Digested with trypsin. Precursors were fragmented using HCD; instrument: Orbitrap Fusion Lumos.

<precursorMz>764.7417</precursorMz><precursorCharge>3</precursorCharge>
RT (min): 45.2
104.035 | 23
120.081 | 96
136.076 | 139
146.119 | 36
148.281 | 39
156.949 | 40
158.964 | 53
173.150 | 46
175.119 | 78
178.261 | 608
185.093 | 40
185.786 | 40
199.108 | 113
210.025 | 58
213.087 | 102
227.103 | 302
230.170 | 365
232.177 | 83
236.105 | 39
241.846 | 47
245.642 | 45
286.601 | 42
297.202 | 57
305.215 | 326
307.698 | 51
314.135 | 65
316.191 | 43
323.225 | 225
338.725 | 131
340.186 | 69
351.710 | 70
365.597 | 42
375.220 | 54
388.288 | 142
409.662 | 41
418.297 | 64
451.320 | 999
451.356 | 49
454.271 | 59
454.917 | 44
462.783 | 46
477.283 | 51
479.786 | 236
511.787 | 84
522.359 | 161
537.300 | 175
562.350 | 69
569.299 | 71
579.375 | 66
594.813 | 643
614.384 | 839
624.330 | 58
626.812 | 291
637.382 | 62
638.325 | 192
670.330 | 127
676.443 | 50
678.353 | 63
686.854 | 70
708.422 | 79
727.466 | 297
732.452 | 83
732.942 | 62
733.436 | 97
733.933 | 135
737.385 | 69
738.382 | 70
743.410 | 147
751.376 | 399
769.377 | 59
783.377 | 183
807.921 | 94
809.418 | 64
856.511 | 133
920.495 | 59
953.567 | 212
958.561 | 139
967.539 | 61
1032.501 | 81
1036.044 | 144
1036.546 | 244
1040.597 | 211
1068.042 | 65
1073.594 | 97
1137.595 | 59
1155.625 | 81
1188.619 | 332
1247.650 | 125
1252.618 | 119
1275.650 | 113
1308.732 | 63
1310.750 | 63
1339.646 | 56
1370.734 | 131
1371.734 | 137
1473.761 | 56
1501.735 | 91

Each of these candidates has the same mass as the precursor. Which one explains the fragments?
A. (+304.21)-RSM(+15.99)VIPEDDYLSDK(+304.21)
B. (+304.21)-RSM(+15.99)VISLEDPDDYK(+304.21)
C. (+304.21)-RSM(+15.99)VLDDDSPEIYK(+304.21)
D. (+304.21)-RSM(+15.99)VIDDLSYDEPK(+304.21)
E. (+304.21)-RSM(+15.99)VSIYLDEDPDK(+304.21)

Which one? C, (+304.21)-RSM(+15.99)VLDDDSPEIYK(+304.21). Matched b and y ions: 2 for A, 4 for B, 18 for C, 6 for D and 1 for E.

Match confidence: 0.99
Fragment annotation:
* 136.076 = immonium Y
* 305.215 = tag ion
* 307.698 = y2++
* 314.135 = SPE internal
* 340.186 = PEI internal
* 451.320 = y1
* 454.271 = b5++
* 477.283 = y5++
* 511.787 = b6++
* 569.299 = b7++
* 614.384 = y2
* 626.812 = b8++
* 670.330 = b9++
* 678.353 = b3-NH3
* 727.466 = y3
* 743.410 = precursor-CH4SO+++
* 783.377 = b11++
* 856.511 = y4
* 953.567 = y5
* 958.561 = b6-CH4SO
* 1040.597 = y6
* 1073.594 = b7-CH4SO
* 1137.595 = b7
* 1155.625 = y7
* 1188.619 = b8-CH4SO
* 1252.618 = b8
* 1275.650 = b9-CH4SO
* 1339.646 = b9